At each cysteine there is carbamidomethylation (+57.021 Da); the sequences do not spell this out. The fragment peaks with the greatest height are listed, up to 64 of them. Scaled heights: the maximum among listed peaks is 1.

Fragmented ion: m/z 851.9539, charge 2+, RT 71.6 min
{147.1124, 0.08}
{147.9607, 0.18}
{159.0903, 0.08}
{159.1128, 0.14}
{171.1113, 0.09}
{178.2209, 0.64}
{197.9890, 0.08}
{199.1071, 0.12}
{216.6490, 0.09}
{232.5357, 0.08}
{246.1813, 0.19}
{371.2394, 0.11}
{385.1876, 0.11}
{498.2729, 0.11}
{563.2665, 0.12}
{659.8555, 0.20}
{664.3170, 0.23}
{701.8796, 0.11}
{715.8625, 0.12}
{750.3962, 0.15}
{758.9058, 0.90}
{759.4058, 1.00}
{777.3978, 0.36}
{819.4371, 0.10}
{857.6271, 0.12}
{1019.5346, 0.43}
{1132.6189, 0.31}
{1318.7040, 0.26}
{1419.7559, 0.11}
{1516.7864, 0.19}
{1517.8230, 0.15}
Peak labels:
* 147.1124 = y1
* 159.0903 = W immonium
* 159.1128 = a2
* 171.1113 = int PT-CO
* 199.1071 = int PT
* 246.1813 = y2
* 385.1876 = int PTW
* 498.2729 = int PTWL
* 563.2665 = y5
* 659.8555 = y10^2
* 664.3170 = y6
* 750.3962 = y12-NH3^2
* 758.9058 = y12^2
* 759.4058 = y12^2 iso1
* 777.3978 = y7
* 1019.5346 = y8
* 1132.6189 = y9
* 1318.7040 = y10
* 1419.7559 = y11
* 1516.7864 = y12
Candidates: {"SVPTWLK[GG]LTSDDVK": 0.99}
Molecular formula: C76H123N19O25; Precursor error: -0.3 ppm; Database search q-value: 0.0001; Protein match: Small ribosomal subunit protein uS15 (RPS13, P62277); Protein positions: 21-34; Measured neutral mass: 1701.893 Da

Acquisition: The biological material was derived from Homo sapiens. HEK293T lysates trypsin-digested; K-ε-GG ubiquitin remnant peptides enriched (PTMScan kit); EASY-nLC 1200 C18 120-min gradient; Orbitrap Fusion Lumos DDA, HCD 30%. The digesting enzyme was trypsin. The fragmentation method was HCD, and the measurements were made on Orbitrap Fusion Lumos.